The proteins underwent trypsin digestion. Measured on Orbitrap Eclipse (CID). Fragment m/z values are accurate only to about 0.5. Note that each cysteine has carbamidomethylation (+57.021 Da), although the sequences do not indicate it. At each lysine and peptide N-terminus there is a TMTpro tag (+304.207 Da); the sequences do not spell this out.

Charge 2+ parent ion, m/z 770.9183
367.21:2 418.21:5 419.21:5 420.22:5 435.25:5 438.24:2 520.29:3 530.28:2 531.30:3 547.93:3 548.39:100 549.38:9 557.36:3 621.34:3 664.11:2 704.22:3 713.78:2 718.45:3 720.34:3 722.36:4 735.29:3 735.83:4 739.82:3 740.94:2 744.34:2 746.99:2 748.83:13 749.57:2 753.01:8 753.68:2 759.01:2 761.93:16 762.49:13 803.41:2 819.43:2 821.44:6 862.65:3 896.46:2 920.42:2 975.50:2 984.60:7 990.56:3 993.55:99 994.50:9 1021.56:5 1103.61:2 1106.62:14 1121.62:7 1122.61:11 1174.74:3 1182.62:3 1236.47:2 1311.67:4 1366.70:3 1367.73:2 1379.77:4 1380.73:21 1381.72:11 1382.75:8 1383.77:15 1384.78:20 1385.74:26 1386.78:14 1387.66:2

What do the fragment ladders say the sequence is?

The 2+ precursor at m/z 770.9183 corresponds to a neutral mass of 1539.822 Da.

y series, C-terminal residue first, counted from water plus a proton (19.018):
y? 435.25: +416.23 = an unresolved gap
y? 548.39: +113.14 = L/I
y? 720.34: +171.95 = a gap consistent with A + T, or D + G
y? 819.43: +99.09 = V
y? 1021.56: +202.13 = a gap consistent with A + M, or D + S, or T + T
y? 1122.61: +101.05 = T
Last y -> MH+ (whole peptide): 418.22 = N with the terminal +304.21

b ladder, starting at 1.007 for a proton, read from the N-terminus:
b1 419.21: +418.20 = N with the terminal +304.21
b2 520.29: +101.08 = T
b3 621.34: +101.05 = T
b4 722.36: +101.02 = T
b5 821.44: +99.08 = V
b7 993.55: +172.11 = a gap consistent with A + T, or D + G
b8 1106.62: +113.07 = L/I
b10 1366.70: +260.08 = a gap consistent with E + M, or F + L/I, or L/I + M(+15.99), or P + Y
Gap between the last b ion and the whole peptide (MH+, less water): 156.12 = R

From these steps alone: NTTTV<gap 172.11>L<gap 260.08>R. Leu and Ile weigh the same, so both are written L.

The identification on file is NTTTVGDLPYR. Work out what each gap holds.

Gap 172.11 -> GD (172.048)
Gap 260.08 -> PY (260.116)
Calculated mass 1539.822 Da; observed 1539.822 Da.

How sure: 99%
Labelled peaks:
y4 548.39
b7 993.55
precursor-H2O^2+ 761.93
b8 1106.62
y10 1122.61
y4 isotope 549.38
b7 isotope 994.50
b5 821.44
b1 419.21
y9 1021.56
y3 435.25
y3-NH3 418.21
b4 722.36
y6 720.34
b10 1366.70
b3 621.34
b2 520.29
y4-NH3 531.30
b5-H2O 803.41
b7-H2O 975.50
b10 isotope 1367.73
y7 819.43
y4-H2O 530.28